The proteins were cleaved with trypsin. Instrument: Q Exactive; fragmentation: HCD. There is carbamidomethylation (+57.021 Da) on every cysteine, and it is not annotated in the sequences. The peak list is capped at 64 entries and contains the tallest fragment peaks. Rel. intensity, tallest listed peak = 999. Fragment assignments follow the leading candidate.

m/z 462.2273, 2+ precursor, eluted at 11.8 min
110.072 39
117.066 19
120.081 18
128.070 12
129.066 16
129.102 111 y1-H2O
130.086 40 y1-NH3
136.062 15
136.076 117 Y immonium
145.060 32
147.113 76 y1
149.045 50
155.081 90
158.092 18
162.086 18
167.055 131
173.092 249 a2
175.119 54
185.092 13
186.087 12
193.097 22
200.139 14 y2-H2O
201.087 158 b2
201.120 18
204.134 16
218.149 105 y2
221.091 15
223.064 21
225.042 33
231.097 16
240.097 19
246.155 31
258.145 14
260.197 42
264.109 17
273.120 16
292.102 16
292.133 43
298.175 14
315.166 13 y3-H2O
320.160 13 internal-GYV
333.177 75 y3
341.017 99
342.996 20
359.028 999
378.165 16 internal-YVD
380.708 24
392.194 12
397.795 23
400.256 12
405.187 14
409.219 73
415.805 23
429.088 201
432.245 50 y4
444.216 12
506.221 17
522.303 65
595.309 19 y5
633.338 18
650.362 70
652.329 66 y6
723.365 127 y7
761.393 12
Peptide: AEAGYVDAK, probability 0.99
PTMs: none; Monoisotopic mass: 922.4396 Da; Error: +0.5 ppm; Backbone bonds with an ion: 7 of 8; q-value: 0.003; Order not shown by the fragments: A1-E2